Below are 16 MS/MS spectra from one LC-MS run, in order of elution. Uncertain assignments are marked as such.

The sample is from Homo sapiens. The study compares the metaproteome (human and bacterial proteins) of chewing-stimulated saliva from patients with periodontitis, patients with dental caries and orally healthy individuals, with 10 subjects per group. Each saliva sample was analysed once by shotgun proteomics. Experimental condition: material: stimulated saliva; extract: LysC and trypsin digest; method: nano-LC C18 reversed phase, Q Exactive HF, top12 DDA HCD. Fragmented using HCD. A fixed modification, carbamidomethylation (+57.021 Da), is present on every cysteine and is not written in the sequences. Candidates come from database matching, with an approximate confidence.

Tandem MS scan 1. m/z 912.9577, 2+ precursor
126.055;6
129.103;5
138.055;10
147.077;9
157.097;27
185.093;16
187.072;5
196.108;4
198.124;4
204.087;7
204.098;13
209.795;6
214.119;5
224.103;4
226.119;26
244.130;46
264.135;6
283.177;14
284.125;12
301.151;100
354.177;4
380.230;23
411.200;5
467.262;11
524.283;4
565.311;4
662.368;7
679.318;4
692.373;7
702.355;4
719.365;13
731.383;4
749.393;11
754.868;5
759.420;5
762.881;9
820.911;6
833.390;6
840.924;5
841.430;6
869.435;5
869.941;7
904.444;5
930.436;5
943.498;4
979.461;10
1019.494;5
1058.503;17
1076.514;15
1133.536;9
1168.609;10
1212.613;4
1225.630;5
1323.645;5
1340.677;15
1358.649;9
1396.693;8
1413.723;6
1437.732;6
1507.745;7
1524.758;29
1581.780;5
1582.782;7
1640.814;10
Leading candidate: SPPGKPQGPPPQGGNQPQG, probability 0.99
Calculated mass: 1823.8915 Da; Order taken from the database: P3-K5, P6-Q7, P11-Q12, G14-N15, Q18-G19
Marked peaks:
ion	m/z
y3	301.151
b16	1524.758
a2	157.097
int(PQ)	226.119
int(PPGK)	380.230
b2	185.093
y11	1076.514
int(PGK)	283.177
y2	204.098
y3-NH3	284.125
b5	467.262
b8	749.393
y10	979.461
b12	1168.609
y17	1640.814
y14	1358.649
b16++	762.881
y12	1133.536
b15	1396.693
b7	692.373
y18++ M+1	869.941
b3-H2O	264.135
y17++	820.911
precursor-NH3++	904.444
b13	1225.630
y2-NH3	187.072
y4-H2O	411.200
y18++	869.435
int(PQ-CO)	198.124
b8-H2O	731.383
b10	943.498
int(QPQ)	354.177
int(PGKPQG)	565.311

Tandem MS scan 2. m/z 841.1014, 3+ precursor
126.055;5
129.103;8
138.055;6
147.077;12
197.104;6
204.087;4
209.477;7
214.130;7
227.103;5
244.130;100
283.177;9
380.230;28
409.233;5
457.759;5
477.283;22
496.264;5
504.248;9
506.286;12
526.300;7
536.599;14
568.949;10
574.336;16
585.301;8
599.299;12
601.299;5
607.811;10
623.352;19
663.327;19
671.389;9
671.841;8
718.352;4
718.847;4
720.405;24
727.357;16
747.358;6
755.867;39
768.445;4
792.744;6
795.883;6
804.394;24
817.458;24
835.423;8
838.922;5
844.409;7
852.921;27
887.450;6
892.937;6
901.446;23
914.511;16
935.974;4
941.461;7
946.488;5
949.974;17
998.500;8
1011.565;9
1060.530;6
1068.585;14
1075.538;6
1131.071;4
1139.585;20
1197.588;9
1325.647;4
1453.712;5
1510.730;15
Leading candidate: GRPQGPPQQGGHQQGPPPPPPGKPQ, probability 0.99
Calculated mass: 2520.2734 Da; Taxon: Homo sapiens; Order taken from the database: G1-R2, P3-G5, P6-Q9, P21-G22
Marked peaks:
ion	m/z
y2	244.130
b15++	755.867
int(PPGK)	380.230
b17++	852.921
y8	817.458
b16++	804.394
y7	720.405
b18++	901.446
int(PPPGK)	477.283
b23++	1139.585
b13++	663.327
y6	623.352
b19++	949.974
b14++	727.357
int(PPPPGK)	574.336
y9	914.511
b15	1510.730
y11	1068.585
y1	147.077
y10++	506.286
b12++	599.299
b12	1197.588
int(PGK)	283.177
y10	1011.565
precursor-NH3+++	835.423
b20++	998.500
b17-NH3++	844.409
b19-NH3++	941.461
y5	526.300
b2	214.130
b11	1060.530
b18-NH3++	892.937
b15-NH3++	747.358
b2-NH3	197.104
b16-NH3++	795.883
b22++	1075.538
y8++	409.233
b5	496.264
y2-NH3	227.103
b14	1453.712
y9++	457.759
b9	946.488
b14-NH3++	718.847
b13	1325.647
b14-H2O++	718.352
b23-NH3++	1131.071

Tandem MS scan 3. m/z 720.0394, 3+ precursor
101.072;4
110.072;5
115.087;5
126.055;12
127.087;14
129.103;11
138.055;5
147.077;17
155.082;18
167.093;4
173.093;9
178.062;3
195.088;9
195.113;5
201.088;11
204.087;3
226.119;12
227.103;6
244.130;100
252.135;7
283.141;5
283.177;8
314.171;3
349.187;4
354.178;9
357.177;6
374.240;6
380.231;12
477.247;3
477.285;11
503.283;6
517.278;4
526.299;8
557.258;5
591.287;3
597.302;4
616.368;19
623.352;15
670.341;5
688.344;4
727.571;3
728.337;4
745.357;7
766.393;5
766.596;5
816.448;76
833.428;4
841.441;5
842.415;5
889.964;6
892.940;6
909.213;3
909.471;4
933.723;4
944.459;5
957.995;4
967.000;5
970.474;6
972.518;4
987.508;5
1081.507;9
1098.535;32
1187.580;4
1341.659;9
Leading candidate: PQGPPPQGGN[Deamidated]KPQGPPPPGKPQ, probability 0.35; PQGPPPQGGNKPQ[Deamidated]GPPPPGKPQ, probability 0.35; PQGPPPQ[Deamidated]GGNKPQGPPPPGKPQ, probability 0.20
The peaks do not settle the modification site.
Marked peaks for the first candidate:
ion	m/z
y2	244.130
y1	147.077
y6	623.352
int(PPGK)	380.231
b2	226.119
int(PPPGK)	477.285
b14	1341.659
int(PGK)	283.177
y5	526.299
int(GPP)	252.135
y2-NH3	227.103
y18++	889.964
b3	283.141
y17++	841.441
y20++	967.000
b20++	957.995
Q immonium	101.072
int(GPPP)	349.187
b5	477.247

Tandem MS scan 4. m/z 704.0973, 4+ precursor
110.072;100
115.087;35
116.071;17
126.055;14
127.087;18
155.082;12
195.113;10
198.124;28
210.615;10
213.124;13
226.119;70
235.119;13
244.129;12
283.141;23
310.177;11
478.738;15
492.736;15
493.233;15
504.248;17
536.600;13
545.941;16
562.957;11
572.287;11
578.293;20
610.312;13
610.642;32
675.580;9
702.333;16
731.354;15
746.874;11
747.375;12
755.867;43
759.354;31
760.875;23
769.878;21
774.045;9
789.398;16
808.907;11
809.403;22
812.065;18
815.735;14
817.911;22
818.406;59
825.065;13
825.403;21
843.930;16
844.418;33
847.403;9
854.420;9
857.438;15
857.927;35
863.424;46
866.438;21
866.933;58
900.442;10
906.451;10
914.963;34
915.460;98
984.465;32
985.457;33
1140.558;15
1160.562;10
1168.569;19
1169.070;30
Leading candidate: PQGPPQQGGHPPPPQ[Deamidated]GRPQGPPQQGGHP, probability 0.65; PQGPPQQGGHPPPPQGRPQ[Deamidated]GPPQQGGHP, probability 0.10; PQGPPQQGGHPPPPQGRPQGPPQ[Deamidated]QGGHP, probability 0.05; PQGPPQQGGHPPPPQGRPQGPPQQ[Deamidated]GGHP, probability 0.05
The peaks do not settle the modification site.
Taxon: Homo sapiens
Marked peaks for the first candidate:
ion	m/z
H immonium	110.072
y18++	915.460
b2	226.119
y16++	818.406
y17++	866.933
y26+++	863.424
b17++	857.927
y10-NH3	985.457
y25+++	844.418
y18+++	610.642
b10	984.465
y23++	1169.070
a2	198.124
b3	283.141
y15++	769.878
y17+++	578.293
y24+++	812.065
int(GP-CO)	127.087
y1	116.071
y16+++	545.941
y10-NH3++	493.233
b10++	492.736
y2-H2O	235.119
int(GP)	155.082
b17+++	572.287
b18++	906.451
int(PP)	195.113
b12-H2O	1160.562
b26+++	854.420
b9	847.403

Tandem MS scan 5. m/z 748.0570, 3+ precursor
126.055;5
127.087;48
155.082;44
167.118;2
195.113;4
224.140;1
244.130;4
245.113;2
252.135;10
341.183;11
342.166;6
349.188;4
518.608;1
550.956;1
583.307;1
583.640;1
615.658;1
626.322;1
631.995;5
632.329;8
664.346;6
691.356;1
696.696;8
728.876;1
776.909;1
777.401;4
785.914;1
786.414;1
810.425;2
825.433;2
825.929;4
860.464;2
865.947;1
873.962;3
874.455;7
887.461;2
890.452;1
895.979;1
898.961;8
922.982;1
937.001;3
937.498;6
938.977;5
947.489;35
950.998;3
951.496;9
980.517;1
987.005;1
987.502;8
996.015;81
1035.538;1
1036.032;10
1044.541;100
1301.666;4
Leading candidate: GPPPPPQGGRPPRPAQ[Deamidated]GQQPPQ, probability 0.35; GPPPPPQGGRPPRPAQGQ[Deamidated]QPPQ, probability 0.25; GPPPPPQGGRPPRPAQGQQPPQ[Deamidated], probability 0.15; GPPPPPQ[Deamidated]GGRPPRPAQGQQPPQ, probability 0.10
The peaks do not settle the modification site.
Taxon: Homo sapiens
Marked peaks for the first candidate:
ion	m/z
y20++	1044.541
y19++	996.015
a2	127.087
b2	155.082
y18++	947.489
y3	341.183
b3	252.135
y20-NH3++	1036.032
b19++	951.496
y17++	898.961
y19-NH3++	987.502
y20+++	696.696
y19+++	664.346
y18-NH3++	938.977
int(PP)	195.113
y12	1301.666
y2	244.130
b4	349.188
b18++	887.461
int(PP-CO)	167.118
a3	224.140
y17-NH3++	890.452
y15++	786.414
b16-H2O++	785.914

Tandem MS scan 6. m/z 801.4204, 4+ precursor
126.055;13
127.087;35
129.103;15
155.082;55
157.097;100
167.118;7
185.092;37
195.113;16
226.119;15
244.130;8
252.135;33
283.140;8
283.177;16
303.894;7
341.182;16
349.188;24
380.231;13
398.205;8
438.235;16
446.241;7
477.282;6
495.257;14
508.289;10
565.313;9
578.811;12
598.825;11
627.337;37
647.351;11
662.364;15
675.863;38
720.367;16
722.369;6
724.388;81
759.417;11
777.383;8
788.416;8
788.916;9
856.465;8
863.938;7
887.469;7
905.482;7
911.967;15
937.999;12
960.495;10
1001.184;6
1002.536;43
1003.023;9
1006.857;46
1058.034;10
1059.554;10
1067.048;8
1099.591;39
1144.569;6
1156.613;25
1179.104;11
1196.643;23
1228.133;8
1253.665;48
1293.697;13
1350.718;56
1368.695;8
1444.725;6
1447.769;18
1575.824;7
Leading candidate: SPPGKPQGPPQQEGNKPQGPPPPGKPQGPPPAG, probability 0.98
Calculated mass: 3201.6319 Da; Taxon: Homo sapiens; Order taken from the database: S1-P2, P3-K5, P6-P9, P10-E13, G14-K16, P17-Q18, G24-K25, P26-Q27, P31-G33
Marked peaks:
ion	m/z
a2	157.097
y15	1350.718
int(PG)	155.082
y31+++	1006.857
y11	1002.536
y12	1099.591
y15++	675.863
b2	185.092
int(PG-CO)	127.087
int(PPG)	252.135
int(GPPP)	349.188
y13	1196.643
y8	720.367
int(PGK)	283.177
int(PP)	195.113
y4	341.182
y5	438.235
y3-H2O	226.119
y6	495.257
int(PPGK)	380.231
y14	1293.697
y20++	937.999
y24++	1179.104
y14++	647.351
y13++	598.825
y22-NH3++	1058.034
int(PGKPQ)	508.289
y17++ M+1	788.916
int(PGKPQG)	565.313
int(PQG)	283.140
y3	244.130
y28++	1368.695
y17++	788.416
y10	905.482
int(PPPPG)	446.241
y17	1575.824
int(PP-CO)	167.118
int(PPGKP)	477.282

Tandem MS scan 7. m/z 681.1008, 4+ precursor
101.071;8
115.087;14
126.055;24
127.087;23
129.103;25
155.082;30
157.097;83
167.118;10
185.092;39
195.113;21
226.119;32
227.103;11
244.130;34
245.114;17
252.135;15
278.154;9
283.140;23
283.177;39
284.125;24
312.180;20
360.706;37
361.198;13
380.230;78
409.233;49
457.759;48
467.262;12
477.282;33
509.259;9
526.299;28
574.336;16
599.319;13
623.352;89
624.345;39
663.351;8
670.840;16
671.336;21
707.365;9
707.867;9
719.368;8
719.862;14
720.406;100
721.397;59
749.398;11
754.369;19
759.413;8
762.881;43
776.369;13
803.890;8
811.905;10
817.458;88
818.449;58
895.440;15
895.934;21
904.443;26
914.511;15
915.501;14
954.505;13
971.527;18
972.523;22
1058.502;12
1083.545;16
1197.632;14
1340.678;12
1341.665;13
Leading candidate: SPPGKPQGPPPQGGNQPQ[Deamidated]GPPPPPGKPQ, probability 0.90
Calculated mass: 2720.3671 Da; Order taken from the database: S1-P2, P3-K5, P6-G8, P9-N15, P17-Q18, P24-K26, P27-Q28
Marked peaks:
ion	m/z
y7	720.406
y6	623.352
y8	817.458
a2	157.097
int(PPGK)	380.230
a8	721.397
y8++	409.233
y9++	457.759
b16++	762.881
b2	185.092
int(PGK)	283.177
y7++	360.706
y2	244.130
int(PPGKP)	477.282
y2-H2O	226.119
int(PG)	155.082
y5	526.299
b19++	904.443
int(PQ[Deamidated]G)	284.125
int(PQG)	283.140
int(PG-CO)	127.087
y10 M+1	972.523
int(PP)	195.113
b19-NH3++	895.934
y6++	312.180
b16-NH3++	754.369
y10	971.527
int(PPPPGK)	574.336
y11-NH3	1083.545
b19-H2O++	895.440
int(PPG)	252.135
y9	914.511
y12	1197.632
y12++	599.319
y10-NH3	954.505
b5	467.262
b8	749.398
y2-NH3	227.103
int(PP-CO)	167.118
y13++	663.351
Q immonium	101.071

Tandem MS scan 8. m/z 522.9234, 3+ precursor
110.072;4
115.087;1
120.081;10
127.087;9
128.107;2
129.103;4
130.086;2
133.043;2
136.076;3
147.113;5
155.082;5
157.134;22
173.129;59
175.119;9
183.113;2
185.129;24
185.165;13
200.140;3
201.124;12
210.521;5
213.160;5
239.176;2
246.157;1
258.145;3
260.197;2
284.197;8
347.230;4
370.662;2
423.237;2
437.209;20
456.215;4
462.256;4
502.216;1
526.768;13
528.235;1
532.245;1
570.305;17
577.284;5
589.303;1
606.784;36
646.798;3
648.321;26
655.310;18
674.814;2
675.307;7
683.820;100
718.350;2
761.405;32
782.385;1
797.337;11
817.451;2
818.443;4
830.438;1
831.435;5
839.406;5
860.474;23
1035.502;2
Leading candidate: SLGPCGRGPDFFTR, probability 0.99
Calculated mass: 1565.7409 Da; Taxon: Homo sapiens; Order taken from the database: S1-L2, G6-R7, P9-D10, F12-T13
Marked peaks:
ion	m/z
y12++	683.820
a2	173.129
y10++	606.784
y11+++	437.209
y11++	655.310
y4	570.305
y9++	526.768
b2	201.124
F immonium	120.081
y1	175.119
int(GP-CO)	127.087
y12-NH3++	675.307
y7	839.406
int(GP)	155.082
y12+++	456.215
b3	258.145
y11-NH3++	646.798
y12-H2O++	674.814
y3	423.237
y9-NH3	1035.502
C(cam) immonium	133.043
b2-H2O	183.113
y6	782.385
int(PCGRG)	528.235

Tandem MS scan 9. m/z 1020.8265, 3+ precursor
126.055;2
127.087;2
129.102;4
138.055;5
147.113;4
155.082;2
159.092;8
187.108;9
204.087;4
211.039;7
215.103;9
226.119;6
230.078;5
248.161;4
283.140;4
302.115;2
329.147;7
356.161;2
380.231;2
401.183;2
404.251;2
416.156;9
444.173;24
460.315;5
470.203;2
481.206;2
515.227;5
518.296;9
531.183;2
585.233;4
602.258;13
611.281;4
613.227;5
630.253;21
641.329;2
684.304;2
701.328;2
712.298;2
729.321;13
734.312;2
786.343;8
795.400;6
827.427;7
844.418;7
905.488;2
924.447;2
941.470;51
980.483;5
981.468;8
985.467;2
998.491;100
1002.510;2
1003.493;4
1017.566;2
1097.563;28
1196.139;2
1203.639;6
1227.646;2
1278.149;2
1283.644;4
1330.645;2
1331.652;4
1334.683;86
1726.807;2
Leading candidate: RWPRYFENGKDVNDWVGPPNDNGVTK, probability 0.90
Calculated mass: 3059.4638 Da; Order taken from the database: R1-K10, D11-D14, P19-D21, G23-V24
Marked peaks:
ion	m/z
y10	998.491
b10	1334.683
y9	941.470
y11	1097.563
int(DVND)	444.173
int(NDW)	416.156
int(DV-CO)	187.108
y5	518.296
int(DV)	215.103
y10-NH3	981.468
W immonium	159.092
int(DVN)	329.147
y8	844.418
int(ND)	230.078
int(VNDW)	515.227
y10-H2O	980.483
y12	1283.644
y2	248.161
y1-H2O	129.102
y1	147.113
y9-NH3	924.447
int(DWV)	401.183
int(GP)	155.082
y16	1726.807
int(GP-CO)	127.087
int(DW)	302.115
y4	404.251

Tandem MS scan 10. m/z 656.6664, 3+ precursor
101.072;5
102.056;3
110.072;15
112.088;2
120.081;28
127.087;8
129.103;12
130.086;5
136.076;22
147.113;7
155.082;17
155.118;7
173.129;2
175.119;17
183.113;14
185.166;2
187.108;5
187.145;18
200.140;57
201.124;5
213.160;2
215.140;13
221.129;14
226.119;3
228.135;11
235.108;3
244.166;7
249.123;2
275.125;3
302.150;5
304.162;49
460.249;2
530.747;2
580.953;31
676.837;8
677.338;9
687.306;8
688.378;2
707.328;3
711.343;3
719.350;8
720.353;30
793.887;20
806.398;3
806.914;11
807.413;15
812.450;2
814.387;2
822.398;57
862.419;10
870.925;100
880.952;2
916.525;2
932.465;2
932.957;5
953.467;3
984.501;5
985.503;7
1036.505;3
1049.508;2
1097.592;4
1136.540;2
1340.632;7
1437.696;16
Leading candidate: NLPGFSGQNPLRGPNDER, probability 0.90
Calculated mass: 1966.9609 Da; Taxon: Homo sapiens; Order taken from the database: N1-L2, G7-R12, G13-D16
Marked peaks:
ion	m/z
y16++	870.925
a2	200.140
y15++	822.398
y2	304.162
y16+++	580.953
y13++	720.353
F immonium	120.081
y14++	793.887
int(PG)	155.082
y1	175.119
b2	228.135
y16-NH3++	862.419
y12++ M+1	677.338
y12++	676.837
y6	687.306
int(PG-CO)	127.087
Q immonium	101.072
int(PGF)	302.150
y13-H2O++	711.343
E immonium	102.056
int(FS)	235.108
R-NH3 immonium	112.088

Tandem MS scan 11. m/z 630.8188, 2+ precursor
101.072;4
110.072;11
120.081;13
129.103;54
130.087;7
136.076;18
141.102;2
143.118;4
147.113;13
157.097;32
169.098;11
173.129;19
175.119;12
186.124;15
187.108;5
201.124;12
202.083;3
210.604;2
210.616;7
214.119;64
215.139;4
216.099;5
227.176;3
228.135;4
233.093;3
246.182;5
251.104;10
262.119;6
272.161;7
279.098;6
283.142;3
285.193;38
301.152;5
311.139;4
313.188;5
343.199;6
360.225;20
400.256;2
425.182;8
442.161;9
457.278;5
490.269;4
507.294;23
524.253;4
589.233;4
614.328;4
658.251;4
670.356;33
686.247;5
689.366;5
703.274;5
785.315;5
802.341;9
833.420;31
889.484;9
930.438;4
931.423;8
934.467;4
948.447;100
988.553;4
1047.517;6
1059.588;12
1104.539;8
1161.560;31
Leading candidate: VGGVN[Deamidated]YYFNVK, probability 0.99
Calculated mass: 1259.6186 Da; Taxon: Homo sapiens; Order taken from the database: none
Marked peaks:
ion	m/z
y7	948.447
b3	214.119
a2	129.103
a4	285.193
y5	670.356
b2	157.097
y10	1161.560
y6	833.420
y4	507.294
y3	360.225
Y immonium	136.076
a3	186.124
y1	147.113
F immonium	120.081
int(N[Deamidated]Y-CO)	251.104
int(N[Deamidated]YY)	442.161
int(YFN)	425.182
y9	1104.539
y7-NH3	931.423
y1-NH3	130.087
int(N[Deamidated]Y)	279.098
int(FN)	262.119
y8	1047.517
y3-NH3	343.199
y2	246.182
b4	313.188
int(YF)	311.139
y4-NH3	490.269
int(N[Deamidated]YYF)	589.233
int(YFNV)	524.253
int(YF-CO)	283.142

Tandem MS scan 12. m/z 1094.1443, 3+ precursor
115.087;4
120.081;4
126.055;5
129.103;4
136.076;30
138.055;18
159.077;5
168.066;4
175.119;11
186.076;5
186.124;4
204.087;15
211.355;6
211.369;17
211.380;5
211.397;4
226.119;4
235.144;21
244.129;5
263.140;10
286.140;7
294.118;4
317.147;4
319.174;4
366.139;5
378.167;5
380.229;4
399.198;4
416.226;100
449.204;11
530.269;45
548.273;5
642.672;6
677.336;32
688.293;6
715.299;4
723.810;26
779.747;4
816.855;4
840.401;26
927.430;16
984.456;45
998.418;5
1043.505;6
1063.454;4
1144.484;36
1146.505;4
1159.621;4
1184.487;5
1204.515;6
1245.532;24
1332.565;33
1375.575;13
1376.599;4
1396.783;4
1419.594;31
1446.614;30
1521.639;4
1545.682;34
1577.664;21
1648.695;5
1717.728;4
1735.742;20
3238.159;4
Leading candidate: YVDAVIN[Deamidated]HMCGNAVSAGTSSTCGSYFNPGSR, probability 0.85; YVDAVINHMCGN[Deamidated]AVSAGTSSTCGSYFNPGSR, probability 0.15
The peaks do not settle the modification site.
Calculated mass: 3279.4019 Da; Order taken from the database: Y1-V2, I6-H8, M9-C10, G11-N12, G17-T18, G29-S30
Marked peaks for the first candidate:
ion	m/z
y4	416.226
y9	984.456
y5	530.269
y10	1144.484
b14	1545.682
y12	1332.565
y6	677.336
y13	1419.594
Y immonium	136.076
b13	1446.614
b13++	723.810
y7	840.401
y11	1245.532
a2	235.144
y15	1577.664
y17	1735.742
y8	927.430
b12	1375.575
b4	449.204
y1	175.119
b2	263.140
int(VDA)	286.140
b10	1204.515
b12++	688.293
b3	378.167
b5	548.273
y23++	1184.487
int(SA)	159.077
y16	1648.695
F immonium	120.081
b13-NH3++	715.299
int(SAGT)	317.147
y17-H2O	1717.728
y4-NH3	399.198
y3	319.174
b15++	816.855

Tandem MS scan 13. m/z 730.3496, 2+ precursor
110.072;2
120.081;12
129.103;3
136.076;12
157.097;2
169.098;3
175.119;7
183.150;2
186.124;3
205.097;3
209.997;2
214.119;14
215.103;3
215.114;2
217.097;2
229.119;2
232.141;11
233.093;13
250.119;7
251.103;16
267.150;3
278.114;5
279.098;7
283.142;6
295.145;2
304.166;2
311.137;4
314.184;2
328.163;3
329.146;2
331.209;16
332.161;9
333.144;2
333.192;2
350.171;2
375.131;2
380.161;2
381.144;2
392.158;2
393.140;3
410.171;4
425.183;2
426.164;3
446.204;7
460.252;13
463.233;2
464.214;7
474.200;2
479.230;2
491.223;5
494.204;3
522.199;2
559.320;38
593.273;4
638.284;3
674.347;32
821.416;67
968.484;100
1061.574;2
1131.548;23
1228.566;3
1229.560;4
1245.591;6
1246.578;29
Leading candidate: GGVNYFFDVEVGR picked at isotope +1, probability 0.50; GGVN[Deamidated]YFFDVEVGR, probability 0.40
Deamidation and a 13C precursor both add about 1 Da.
Marked peaks for the first candidate:
ion	m/z
y8	968.484
y7	821.416
y5	559.320
y6	674.347
y9	1131.548
y3	331.209
b3	214.119
y4	460.252
Y immonium	136.076
F immonium	120.081
y2	232.141
int(NY-CO)	250.119
y1	175.119
y10	1245.591
b5	491.223
int(NY)	278.114
y10-NH3 M+1	1229.560
int(FFD)	410.171
b4-NH3	311.137
b4	328.163
int(FF-CO)	267.150
a3	186.124
y10-NH3	1228.566
int(GV-CO)	129.103
int(DV)	215.103
int(NYF)	425.183
b5-NH3	474.200
a5	463.233
int(FF)	295.145
int(VE)	229.119
y3-NH3	314.184
y2-NH3	215.114
int(GV)	157.097

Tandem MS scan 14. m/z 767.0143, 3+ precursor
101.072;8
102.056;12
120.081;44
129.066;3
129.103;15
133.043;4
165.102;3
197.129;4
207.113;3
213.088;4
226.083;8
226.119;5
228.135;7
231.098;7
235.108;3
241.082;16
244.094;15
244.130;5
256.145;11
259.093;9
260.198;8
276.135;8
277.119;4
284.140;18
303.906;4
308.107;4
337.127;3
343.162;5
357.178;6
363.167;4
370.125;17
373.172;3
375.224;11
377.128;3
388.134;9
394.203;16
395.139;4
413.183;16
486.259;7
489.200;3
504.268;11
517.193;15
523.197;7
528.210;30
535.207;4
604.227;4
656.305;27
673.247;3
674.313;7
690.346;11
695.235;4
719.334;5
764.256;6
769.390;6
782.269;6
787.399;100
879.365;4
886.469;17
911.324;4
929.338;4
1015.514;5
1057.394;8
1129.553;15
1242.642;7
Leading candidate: EEEFCSFQINEVPWEDKI, probability 0.99
Calculated mass: 2298.0151 Da; Taxon: Homo sapiens; Order taken from the database: K17-I18
Marked peaks:
ion	m/z
y6	787.399
F immonium	120.081
int(PWED)	528.210
int(PWEDK)	656.305
int(PW)	284.140
y7	886.469
b3-H2O	370.125
int(PWE)	413.183
y6++	394.203
b2-H2O	241.082
int(NE)	244.094
b4-H2O	517.193
y9	1129.553
a1	102.056
y5	690.346
y4	504.268
int(PW-CO)	256.145
y3	375.224
b2	259.093
b3	388.134
b8	1057.394
Q immonium	101.072
y2	260.198
int(FQ)	276.135
int(NE-H2O)	226.083
int(CSFQ)	523.197
y10	1242.642
int(IN)	228.135
a2	231.098
y4-H2O	486.259
b6	782.269
y6-H2O	769.390
int(INE)	357.178
b6-H2O	764.256
int(NEV)	343.162
y8	1015.514
int(DK)	244.130
C(cam) immonium	133.043
b7	929.338
int(SFQ)	363.167
int(FC)	308.107
b4	535.207
int(EF)	277.119
b5	695.235
int(FCS)	395.139
b7-H2O	911.324
int(VP)	197.129
int(FCS-H2O)	377.128
int(SF)	235.108
int(EDK)	373.172
int(SF-CO)	207.113

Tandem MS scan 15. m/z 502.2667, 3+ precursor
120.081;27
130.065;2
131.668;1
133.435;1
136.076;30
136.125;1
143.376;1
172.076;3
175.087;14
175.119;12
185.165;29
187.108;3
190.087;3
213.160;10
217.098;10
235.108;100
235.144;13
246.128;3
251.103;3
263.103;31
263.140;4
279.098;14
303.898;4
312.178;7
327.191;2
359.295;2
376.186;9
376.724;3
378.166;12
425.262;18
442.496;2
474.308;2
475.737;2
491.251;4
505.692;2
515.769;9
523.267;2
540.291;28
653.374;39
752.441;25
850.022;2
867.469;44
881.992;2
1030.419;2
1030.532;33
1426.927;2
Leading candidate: DFLVYDVLDLHR, probability 0.99
Calculated mass: 1503.7722 Da; Taxon: Homo sapiens; Order taken from the database: D1-F2
Marked peaks:
ion	m/z
a2	235.108
y7	867.469
y5	653.374
y8	1030.532
b2	263.103
Y immonium	136.076
int(LV-CO)	185.165
y4	540.291
F immonium	120.081
y6	752.441
y3	425.262
int(YD)	279.098
int(VY-CO)	235.144
int(VYD)	378.166
y1	175.119
int(LV)	213.160
b3	376.186
y8++	515.769
y2	312.178
int(VY)	263.140
int(LVYD)	491.251
y6++	376.724
int(YD-CO)	251.103
y5++	327.191
y4-NH3	523.267

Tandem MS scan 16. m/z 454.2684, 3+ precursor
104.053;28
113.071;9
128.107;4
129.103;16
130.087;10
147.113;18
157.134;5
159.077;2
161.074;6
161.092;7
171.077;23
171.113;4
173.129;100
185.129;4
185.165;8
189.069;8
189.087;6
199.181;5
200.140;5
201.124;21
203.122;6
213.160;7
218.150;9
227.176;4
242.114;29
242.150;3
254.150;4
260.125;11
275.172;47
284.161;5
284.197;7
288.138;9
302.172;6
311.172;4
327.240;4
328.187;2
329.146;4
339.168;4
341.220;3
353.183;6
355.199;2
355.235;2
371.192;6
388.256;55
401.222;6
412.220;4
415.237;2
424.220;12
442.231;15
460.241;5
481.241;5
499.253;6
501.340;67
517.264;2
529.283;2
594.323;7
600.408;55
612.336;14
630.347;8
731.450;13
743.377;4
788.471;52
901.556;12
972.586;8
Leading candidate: SITSALGMVLLGAK, probability 0.99
Calculated mass: 1359.7796 Da; Order taken from the database: S1-I2
Marked peaks:
ion	m/z
a2	173.129
y5	501.340
y6	600.408
y4	388.256
y8	788.471
y3	275.172
int(TSA-H2O)	242.114
M immonium	104.053
int(TS-H2O)	171.077
b2	201.124
y1	147.113
y1-H2O	129.103
b5-H2O	442.231
b7-H2O	612.336
y7	731.450
y9	901.556
int(TSA)	260.125
y1-NH3	130.087
y2	218.150
int(GMV)	288.138
int(VL-CO)	185.165
y10	972.586
b7	630.347
int(GM)	189.069
int(TS-CO)	161.092
int(LLG)	284.197
int(VL)	213.160
int(TS)	189.087
b3	302.172
int(GM-CO)	161.074
int(LGMV)	401.222
b4-H2O	371.192
y2-H2O	200.140
int(AL-CO)	157.134
b5	460.241
int(LL-CO)	199.181
b3-H2O	284.161
b8-H2O	743.377
int(LG)	171.113
int(LL)	227.176
int(AL)	185.129
int(ALG)	242.150
int(LLGA)	355.235
int(SA)	159.077